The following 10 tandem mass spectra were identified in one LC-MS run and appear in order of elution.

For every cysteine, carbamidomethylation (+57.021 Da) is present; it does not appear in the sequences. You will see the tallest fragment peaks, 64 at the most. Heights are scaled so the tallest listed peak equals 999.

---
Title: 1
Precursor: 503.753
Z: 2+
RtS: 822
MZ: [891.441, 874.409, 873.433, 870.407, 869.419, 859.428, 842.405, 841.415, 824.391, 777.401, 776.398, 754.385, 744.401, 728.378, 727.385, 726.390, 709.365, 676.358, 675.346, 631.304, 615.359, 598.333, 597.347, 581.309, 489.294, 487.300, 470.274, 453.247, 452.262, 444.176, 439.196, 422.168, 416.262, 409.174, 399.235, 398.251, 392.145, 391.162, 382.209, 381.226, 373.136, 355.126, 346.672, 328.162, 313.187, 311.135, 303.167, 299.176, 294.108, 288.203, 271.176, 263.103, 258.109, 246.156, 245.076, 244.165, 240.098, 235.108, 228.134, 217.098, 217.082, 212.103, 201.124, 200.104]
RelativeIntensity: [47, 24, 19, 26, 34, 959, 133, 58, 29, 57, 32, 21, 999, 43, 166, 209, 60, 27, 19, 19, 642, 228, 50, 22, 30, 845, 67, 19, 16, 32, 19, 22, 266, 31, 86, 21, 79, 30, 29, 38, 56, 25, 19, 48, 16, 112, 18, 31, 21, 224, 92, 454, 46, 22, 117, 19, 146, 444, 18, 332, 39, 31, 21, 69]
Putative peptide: FDEQAQLR (confidence 0.99)
Modifications: none; Monoisotopic mass: 1005.4880 Da; Cleavages seen: 6 of 7; Residues whose order the peaks leave open: L7-R8
Peak identities:
y6 744.401
y7 859.428
y4 487.300
y5 615.359
b2 263.103
a2 235.108
y3 416.262
y5-NH3 598.333
y2 288.203
y6-H2O 726.390
int(EQ-H2O) 240.098
y7-NH3 842.405
int(DE) 245.076
y2-NH3 271.176
y3-NH3 399.235
b3 392.145
int(QA) 200.104
y4-NH3 470.274
y7-H2O 841.415
int(DEQ) 373.136
int(QAQ) 328.162
int(EQ) 258.109
int(DE-CO) 217.082
int(DEQA) 444.176
int(DEQ-H2O) 355.126
y3-H2O 398.251
int(AQL) 313.187

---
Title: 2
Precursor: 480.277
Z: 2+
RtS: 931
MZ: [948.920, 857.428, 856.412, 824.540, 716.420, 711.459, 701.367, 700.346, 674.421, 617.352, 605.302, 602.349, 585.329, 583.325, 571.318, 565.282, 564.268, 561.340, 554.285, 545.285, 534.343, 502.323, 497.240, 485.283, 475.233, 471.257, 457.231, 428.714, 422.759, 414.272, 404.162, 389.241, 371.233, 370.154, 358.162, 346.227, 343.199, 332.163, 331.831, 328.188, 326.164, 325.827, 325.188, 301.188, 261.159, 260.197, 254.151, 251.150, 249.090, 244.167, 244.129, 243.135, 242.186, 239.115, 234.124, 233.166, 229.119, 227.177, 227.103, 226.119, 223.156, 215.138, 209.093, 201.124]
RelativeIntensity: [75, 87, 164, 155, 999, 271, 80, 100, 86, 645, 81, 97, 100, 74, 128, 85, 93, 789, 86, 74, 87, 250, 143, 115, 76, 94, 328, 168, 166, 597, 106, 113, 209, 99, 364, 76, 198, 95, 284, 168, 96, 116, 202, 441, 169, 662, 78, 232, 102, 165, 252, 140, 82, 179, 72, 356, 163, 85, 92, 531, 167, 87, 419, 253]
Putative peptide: DKVDLELK (confidence 0.99)
Modifications: none; Monoisotopic mass: 958.5335 Da; Cleavages seen: 6 of 7; Residues whose order the peaks leave open: L7-K8
Peak identities:
y6 716.420
y2 260.197
y5 617.352
b2-H2O 226.119
int(DLE) 358.162
int(VDLE) 457.231
b2 244.129
y4 502.323
y3-H2O 371.233
b3-H2O 325.188
b3 343.199
int(VDL) 328.188
y7++ 422.759
y3 389.241
b6 700.346
b2-NH3 227.103
b5-NH3 554.285
y2-H2O 242.186

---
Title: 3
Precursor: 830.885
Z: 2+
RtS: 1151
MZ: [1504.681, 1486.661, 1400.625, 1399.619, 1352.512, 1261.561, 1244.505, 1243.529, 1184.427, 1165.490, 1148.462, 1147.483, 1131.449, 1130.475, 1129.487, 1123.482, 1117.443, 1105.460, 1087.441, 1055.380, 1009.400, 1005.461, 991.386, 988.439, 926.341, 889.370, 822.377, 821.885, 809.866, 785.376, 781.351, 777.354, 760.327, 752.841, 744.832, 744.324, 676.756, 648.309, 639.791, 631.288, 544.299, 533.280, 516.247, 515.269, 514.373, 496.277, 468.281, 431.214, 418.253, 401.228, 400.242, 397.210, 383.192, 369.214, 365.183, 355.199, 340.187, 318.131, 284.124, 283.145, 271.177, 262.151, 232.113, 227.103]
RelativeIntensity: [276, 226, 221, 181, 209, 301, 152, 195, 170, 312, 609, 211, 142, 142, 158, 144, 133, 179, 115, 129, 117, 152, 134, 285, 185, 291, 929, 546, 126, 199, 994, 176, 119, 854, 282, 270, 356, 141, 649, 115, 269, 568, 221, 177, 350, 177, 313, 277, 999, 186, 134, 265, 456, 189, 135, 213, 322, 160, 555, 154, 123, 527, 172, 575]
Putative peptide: VGPEICVEEDDSRR (confidence 0.99)
Modifications: only the fixed ones; Monoisotopic mass: 1659.7522 Da; Cleavages seen: 10 of 13; Residues whose order the peaks leave open: P3-E4, V7-E8, S12-R13
Peak identities:
y3 418.253
y13++ 781.351
prec-NH3++ 822.377
y12++ 752.841
y10++ 639.791
y9-NH3 1148.462
int(PE) 227.103
y4 533.280
int(GPE) 284.124
prec-H2O++ 821.885
b4 383.192
int(PEI) 340.187
a5 468.281
y9 1165.490
y10-NH3 1261.561
y7-NH3 889.370
y8-NH3 988.439
y12-NH3++ M+1 744.832
y12 1504.681
y12-NH3++ 744.324
int(GPEI) 397.210
b13 1486.661
y4-NH3 516.247
a4 355.199
y9-H2O 1147.483
b11 1243.529
y3-NH3 401.228
b5 496.277
y4-H2O 515.269
y6 777.354
y8 1005.461
y5 648.309
b4-H2O 365.183
y3-H2O 400.242
y6-NH3 760.327
y5-NH3 631.288

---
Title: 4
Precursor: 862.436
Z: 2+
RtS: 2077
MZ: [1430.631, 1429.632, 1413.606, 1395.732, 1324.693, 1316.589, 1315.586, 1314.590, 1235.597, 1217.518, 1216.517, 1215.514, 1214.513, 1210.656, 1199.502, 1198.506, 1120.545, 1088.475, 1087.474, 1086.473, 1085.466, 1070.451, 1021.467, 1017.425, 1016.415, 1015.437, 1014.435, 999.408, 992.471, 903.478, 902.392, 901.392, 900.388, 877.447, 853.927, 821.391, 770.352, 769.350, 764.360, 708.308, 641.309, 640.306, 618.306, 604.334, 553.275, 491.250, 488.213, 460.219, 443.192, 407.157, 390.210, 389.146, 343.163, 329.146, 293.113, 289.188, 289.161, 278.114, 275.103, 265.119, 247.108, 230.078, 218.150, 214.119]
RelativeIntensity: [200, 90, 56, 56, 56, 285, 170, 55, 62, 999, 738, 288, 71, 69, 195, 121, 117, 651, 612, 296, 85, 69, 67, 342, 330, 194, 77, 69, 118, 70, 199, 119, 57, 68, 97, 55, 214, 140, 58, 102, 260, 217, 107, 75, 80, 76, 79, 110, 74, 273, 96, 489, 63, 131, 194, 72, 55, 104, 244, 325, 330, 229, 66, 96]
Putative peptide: DNVANGHIEAVLSDAAK (confidence 0.90)
Modifications: none; Monoisotopic mass: 1722.8537 Da; Cleavages seen: 11 of 16; Residues whose order the peaks leave open: D1-N2, G6-H7, E9-A10, S13-D14, A16-K17
Peak identities:
b2 230.078
b3 329.146
b11 1120.545
b7 708.308
prec-NH3++ 853.927
y5 491.250
y6 604.334
y3 289.188
y9 903.478
y12 1210.656
b10 1021.467
y2 218.150
y14 1395.732
y13 1324.693
b8 821.391
Likely interfering peptide: RDDLTYLDKDMLVK (2+), giving b6 764.360, b7 877.447, b8 992.471, b10 1235.597

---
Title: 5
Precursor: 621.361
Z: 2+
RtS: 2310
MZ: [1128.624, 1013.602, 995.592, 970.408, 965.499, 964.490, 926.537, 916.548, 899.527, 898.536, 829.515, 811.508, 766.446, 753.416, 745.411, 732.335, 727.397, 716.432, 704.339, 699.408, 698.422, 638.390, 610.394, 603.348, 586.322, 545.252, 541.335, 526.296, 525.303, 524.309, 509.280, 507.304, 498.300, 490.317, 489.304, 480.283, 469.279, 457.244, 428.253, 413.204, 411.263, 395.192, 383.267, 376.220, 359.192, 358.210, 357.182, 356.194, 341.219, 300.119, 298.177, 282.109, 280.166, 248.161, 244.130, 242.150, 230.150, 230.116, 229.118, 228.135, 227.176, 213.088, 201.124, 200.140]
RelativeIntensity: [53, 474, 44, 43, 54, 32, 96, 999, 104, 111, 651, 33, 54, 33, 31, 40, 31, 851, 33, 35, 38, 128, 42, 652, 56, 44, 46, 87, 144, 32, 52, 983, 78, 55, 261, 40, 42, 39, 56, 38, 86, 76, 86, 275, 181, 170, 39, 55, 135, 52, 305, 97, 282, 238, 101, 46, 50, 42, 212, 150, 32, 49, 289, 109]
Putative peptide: LDPSLLNIQTK (confidence 0.99)
Modifications: none; Monoisotopic mass: 1240.7027 Da; Cleavages seen: 9 of 10; Residues whose order the peaks leave open: T10-K11
Peak identities:
y8 916.548
y9++ 507.304
y6 716.432
y5 603.348
y7 829.515
y9 1013.602
a3 298.177
a2 201.124
y3 376.220
y4 489.304
y2 248.161
b2 229.118
y3-NH3 359.192
y3-H2O 358.210
int(LN) 228.135
int(PSLLN) 525.303
int(LLN) 341.219
int(PSLLNI) 638.390
y8-H2O 898.536
int(LN-CO) 200.140
y8-NH3 899.527
int(DPS-H2O) 282.109
int(PSLL) 411.263
y9-H2O++ 498.300
b4-H2O 395.192
y5-NH3 586.322
int(SLLN) 428.253
int(NIQ) 356.194
y10 1128.624
int(DPS) 300.119
y2-H2O 230.150
int(DP) 213.088
int(IQ) 242.150
y9-H2O 995.592
int(QT) 230.116
int(LNIQ) 469.279
int(NIQT) 457.244
b4 413.204
y6-H2O 698.422
y6-NH3 699.408
y7-H2O 811.508
b7 753.416
int(LL) 227.176

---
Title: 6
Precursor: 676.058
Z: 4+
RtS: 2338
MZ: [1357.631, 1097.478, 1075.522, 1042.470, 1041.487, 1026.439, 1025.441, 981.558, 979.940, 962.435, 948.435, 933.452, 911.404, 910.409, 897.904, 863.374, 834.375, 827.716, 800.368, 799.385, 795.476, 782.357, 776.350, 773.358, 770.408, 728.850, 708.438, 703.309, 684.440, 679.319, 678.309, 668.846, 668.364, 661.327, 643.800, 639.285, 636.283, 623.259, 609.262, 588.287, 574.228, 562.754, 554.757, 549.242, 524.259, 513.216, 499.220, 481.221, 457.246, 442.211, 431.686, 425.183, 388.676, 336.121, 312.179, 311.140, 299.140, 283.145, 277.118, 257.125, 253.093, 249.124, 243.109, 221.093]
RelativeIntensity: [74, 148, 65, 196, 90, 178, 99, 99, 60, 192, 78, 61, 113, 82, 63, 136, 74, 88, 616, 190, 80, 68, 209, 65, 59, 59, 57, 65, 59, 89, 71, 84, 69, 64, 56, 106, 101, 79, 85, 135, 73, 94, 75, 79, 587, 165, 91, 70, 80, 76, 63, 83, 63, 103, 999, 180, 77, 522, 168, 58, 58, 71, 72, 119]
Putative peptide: GYYGDLHNMGHVFIAYSHDPDHR (confidence 0.99)
Modifications: none; Monoisotopic mass: 2700.1928 Da; Cleavages seen: 13 of 22; Residues whose order the peaks leave open: G1-Y2, G4-L6, N8-H11, F13-I14, P20-D21, H22-R23
Peak identities:
y2 312.179
y4 524.259
y6 776.350
y5-H2O++ 311.140
y8 1026.439
y9 1097.478
y7 863.374
b2 221.093
b16-NH3++ 911.404
y5 639.285
int(YGD) 336.121
y11++ 679.319
y21+++ 827.716
y9++ 549.242
b11++ 623.259
y16++ 948.435
y11 1357.631
y17+++ 678.309
y20+++ 773.358
y6++ 388.676
y12++ 728.850
int(HD) 253.093

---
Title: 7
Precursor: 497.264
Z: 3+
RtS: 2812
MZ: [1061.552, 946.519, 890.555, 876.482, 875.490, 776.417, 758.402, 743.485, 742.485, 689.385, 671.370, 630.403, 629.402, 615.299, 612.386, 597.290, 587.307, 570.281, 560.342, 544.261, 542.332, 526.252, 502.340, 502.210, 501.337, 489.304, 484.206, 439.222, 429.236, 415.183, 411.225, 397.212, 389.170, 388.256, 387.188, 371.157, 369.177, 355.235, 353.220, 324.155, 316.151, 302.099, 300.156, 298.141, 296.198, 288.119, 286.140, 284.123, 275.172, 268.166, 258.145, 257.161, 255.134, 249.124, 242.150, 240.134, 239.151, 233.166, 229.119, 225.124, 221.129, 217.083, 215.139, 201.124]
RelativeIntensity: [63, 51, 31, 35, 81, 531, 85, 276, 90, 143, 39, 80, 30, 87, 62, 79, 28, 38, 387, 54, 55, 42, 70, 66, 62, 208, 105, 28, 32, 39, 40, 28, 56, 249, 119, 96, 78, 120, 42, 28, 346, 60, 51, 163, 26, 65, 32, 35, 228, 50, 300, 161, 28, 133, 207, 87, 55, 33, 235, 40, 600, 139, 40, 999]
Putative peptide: DLSLDAVSEATLQK (confidence 0.99)
Modifications: none; Monoisotopic mass: 1488.7672 Da; Cleavages seen: 11 of 13; Residues whose order the peaks leave open: D1-L2, Q13-K14
Peak identities:
a2 201.124
y7 776.417
y5 560.342
b3 316.151
y2-NH3 258.145
y3 388.256
b2 229.119
y2 275.172
y4 489.304
int(LQ) 242.150
b3-H2O 298.141
y2-H2O 257.161
y6 689.385
int(SE) 217.083
int(SLDA) 387.188
b6 615.299
y7-H2O 758.402
y8 875.490
b6-H2O 597.290
int(SEA) 288.119
y10 1061.552
int(SEAT) 389.170
y5-H2O 542.332
b5 544.261
int(LDA) 300.156
y9 946.519
b5-H2O 526.252
b4-H2O 411.225
int(TL) 215.139
y6-H2O 671.370
b4 429.236
int(DAV) 286.140
a6 587.307

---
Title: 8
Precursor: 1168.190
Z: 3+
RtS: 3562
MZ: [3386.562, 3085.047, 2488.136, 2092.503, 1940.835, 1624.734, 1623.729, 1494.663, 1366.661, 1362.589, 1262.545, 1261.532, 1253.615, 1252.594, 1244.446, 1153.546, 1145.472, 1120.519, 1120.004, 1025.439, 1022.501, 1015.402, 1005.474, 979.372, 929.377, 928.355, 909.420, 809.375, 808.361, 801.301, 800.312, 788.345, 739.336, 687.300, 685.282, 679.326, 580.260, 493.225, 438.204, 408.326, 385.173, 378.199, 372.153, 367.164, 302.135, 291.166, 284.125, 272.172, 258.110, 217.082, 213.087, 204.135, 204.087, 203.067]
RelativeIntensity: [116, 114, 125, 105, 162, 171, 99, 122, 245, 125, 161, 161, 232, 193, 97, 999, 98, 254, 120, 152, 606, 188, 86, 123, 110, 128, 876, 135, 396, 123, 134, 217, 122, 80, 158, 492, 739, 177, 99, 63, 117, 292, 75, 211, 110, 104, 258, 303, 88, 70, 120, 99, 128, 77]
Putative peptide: DSVPDATAGGDDQSFVTSEEQNVMLTEVSDSSGK (confidence 0.90)
Modifications: none; Monoisotopic mass: 3501.5213 Da; Cleavages seen: 13 of 33; Residues whose order the peaks leave open: D1-S2, P4-Q21, N22-V23, G33-K34
Peak identities:
y11 1153.546
y9 909.420
y6 580.260
y10 1022.501
y7 679.326
y8 808.361
y4 378.199
b3-H2O 284.125
y13 1366.661
y5 493.225
b8-H2O 739.336
int(PD) 213.087
int(PDAT) 385.173
b3 302.135
y3 291.166
y2 204.135
int(EQ) 258.110
y10-NH3 1005.474
b2 203.067
int(EQN) 372.153
int(SE) 217.082

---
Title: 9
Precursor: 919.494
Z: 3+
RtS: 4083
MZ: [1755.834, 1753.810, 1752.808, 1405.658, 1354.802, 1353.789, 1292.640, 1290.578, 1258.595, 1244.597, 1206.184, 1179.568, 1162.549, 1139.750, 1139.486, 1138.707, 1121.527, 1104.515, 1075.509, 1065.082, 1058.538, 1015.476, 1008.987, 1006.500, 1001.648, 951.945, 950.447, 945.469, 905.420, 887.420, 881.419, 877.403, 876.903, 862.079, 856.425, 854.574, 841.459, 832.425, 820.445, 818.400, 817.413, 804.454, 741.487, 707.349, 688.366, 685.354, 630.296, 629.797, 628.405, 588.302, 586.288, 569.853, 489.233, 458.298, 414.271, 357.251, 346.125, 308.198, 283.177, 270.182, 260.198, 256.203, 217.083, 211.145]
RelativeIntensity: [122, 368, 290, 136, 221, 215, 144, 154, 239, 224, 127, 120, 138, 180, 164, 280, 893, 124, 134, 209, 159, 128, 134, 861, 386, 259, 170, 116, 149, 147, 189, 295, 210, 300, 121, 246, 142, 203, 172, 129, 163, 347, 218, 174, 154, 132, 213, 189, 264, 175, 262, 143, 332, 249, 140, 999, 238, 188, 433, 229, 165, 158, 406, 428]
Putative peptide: TDEPGKYELEQISQHFILGLTPLK (confidence 0.99)
Modifications: none; Monoisotopic mass: 2755.4432 Da; Cleavages seen: 13 of 23; Residues whose order the peaks leave open: T1-D2, P4-K6, Y7-Q11, S13-Q14, G19-L20, L23-K24
Peak identities:
y3 357.251
int(PGK) 283.177
b2 217.083
y9 1001.648
y21+++ 804.454
y10 1138.707
y6 628.405
b16++ 951.945
y4 458.298
y8 854.574
b3 346.125
y12 M+1 1354.802
y7 741.487
y12 1353.789
y18++ 1065.082
y2 260.198
b11 1290.578
int(PGKYEL) 688.366
y10++ 569.853
b9-H2O 1015.476
y21++ 1206.184
b15 1755.834

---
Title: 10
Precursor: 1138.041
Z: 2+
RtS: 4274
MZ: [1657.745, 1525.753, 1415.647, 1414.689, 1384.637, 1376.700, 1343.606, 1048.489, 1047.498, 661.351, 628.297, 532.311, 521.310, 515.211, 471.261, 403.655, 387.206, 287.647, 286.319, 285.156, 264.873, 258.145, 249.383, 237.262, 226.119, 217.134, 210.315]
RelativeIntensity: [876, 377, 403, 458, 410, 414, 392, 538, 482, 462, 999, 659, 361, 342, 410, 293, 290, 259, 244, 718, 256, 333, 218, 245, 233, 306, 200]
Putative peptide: GNIFSVNEGYFAEWESGLQK (confidence 0.90)
Modifications: none; Monoisotopic mass: 2274.0593 Da; Cleavages seen: 6 of 19; Residues whose order the peaks leave open: G1-I3, F4-V6, N7-E8, G9-F11, A12-W14, S16-K20
Peak identities:
y14 1657.745
b3 285.156
y5 532.311
y9 1047.498
y6 661.351
y12 1414.689
y2-NH3 258.145

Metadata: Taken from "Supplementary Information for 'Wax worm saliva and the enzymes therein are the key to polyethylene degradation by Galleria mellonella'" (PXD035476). Species sampled: Galleria mellonella. The study asks whether wax worm (Galleria mellonella larva) saliva and its enzymes oxidize and depolymerize polyethylene. Saliva proteins were profiled by shotgun proteomics, and fractions from size exclusion and ion exchange chromatography were analysed to narrow down candidate oxidases. Recorded for this sample: material: saliva; time: larva; medium: beeswax. Protease used: trypsin. The instrument was Q Exactive HF.